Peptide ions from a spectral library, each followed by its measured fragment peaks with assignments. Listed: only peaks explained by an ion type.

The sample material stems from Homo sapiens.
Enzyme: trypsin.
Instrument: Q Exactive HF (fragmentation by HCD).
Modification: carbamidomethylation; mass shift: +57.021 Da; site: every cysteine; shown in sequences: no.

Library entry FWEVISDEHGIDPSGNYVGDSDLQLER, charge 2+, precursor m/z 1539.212
110.071 2 Imm-H
175.119 17 y1
267.107 2 internal EH
304.161 4 y2
306.160 4 a2
334.155 12 b2
415.198 2 internal WEV
417.248 6 y3
423.198 4 internal HGID
463.197 21 b3
545.306 6 y4
562.264 16 b4
647.356 2 a5
658.387 32 y5
675.349 6 b5
773.416 3 y6
859.395 2 b7-H2O
860.446 39 y7
877.405 3 b7
975.478 4 y8
1006.454 6 b8
1032.495 21 y9
1036.487 9 y19++
1091.997 3 y20-H2O++
1101.020 6 y20++
1115.513 7 a9
1125.496 2 b9-H2O
1131.562 8 y10
1143.509 21 b9
1172.537 2 a10
1200.531 12 b10
1258.570 3 y23++
1259.082 6 y23++ 13C
1294.630 6 y11
1295.601 3 b11-H2O
1308.098 3 y24++
1313.616 18 b11
1372.624 2 y25++
1408.661 3 y12
1410.632 5 b12-H2O
1428.642 69 b12
1465.706 5 y13
1530.192 10 prec-H2O++
1552.713 2 y14
1553.724 2 y14 13C
1612.718 2 b14
1632.766 5 y15-NH3
1649.776 100 y15
1764.807 15 y16
1783.807 2 b16
1877.864 3 y17
1934.914 14 y18
2045.908 3 b18
2071.967 5 y19
2200.979 3 y20
2217.978 4 b20
Assignment confidence: near certain, 99%